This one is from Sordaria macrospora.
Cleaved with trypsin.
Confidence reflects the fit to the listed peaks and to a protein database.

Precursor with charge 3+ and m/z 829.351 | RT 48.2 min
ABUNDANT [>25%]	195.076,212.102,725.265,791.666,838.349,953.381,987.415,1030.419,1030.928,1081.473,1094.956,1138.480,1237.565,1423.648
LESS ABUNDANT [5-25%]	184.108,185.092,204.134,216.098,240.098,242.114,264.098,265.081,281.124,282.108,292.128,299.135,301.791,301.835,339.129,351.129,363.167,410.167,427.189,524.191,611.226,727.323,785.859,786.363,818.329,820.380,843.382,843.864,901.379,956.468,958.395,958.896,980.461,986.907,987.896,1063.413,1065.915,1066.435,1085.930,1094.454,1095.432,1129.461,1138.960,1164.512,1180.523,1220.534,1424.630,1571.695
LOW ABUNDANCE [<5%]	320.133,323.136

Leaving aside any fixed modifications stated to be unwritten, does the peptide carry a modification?
Yes. Mods: carbamidomethylation on C20 and carbamidomethylation on C21.

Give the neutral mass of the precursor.
Applying (m/z − 1.00728) × 3 yields 2485.031 Da.

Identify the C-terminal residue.
Lysine, symbol K.

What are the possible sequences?
NPSGASGDDDFWGVKDLNSC[+57.0215]C[+57.0215]GK [firm, 99%]

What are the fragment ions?
| m/z | ion |
|---|---|
| 204.134 | y2 |
| 524.191 | y4 |
| 611.226 | y5 |
| 725.265 | y6 |
| 838.349 | y7 |
| 953.381 | y8 |
| 1081.473 | y9 |
| 1180.523 | y10 |
| 1237.565 | y11 |
| 1423.648 | y12 |
| 785.859 | y13 2+ |
| 843.382 | y14 2+ |
| 958.395 | y16 2+ |
| 986.907 | y17 2+ |
| 1030.419 | y18 2+ |
| 1094.454 | y20 2+ |
| 212.102 | b2 |
| 299.135 | b3 |
| 427.189 | b5 |
| 1063.413 | b11 |
| 1220.534 | y11-NH3 |
| 1085.930 | y20-NH3 2+ |
| 1129.461 | y21-NH3 2+ |
| 195.076 | b2-NH3 |
| 281.124 | b3-H2O |
| 282.108 | b3-NH3 |
| 339.129 | b4-NH3 |
| 410.167 | b5-NH3 |
| 184.108 | a2 |
| 185.092 | internal-PS |
| 216.098 | internal-SGA |
| 242.114 | internal-PSG |
| 1030.928 | y18 2+ isotope |

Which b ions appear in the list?
b2, b3, b5 and b11.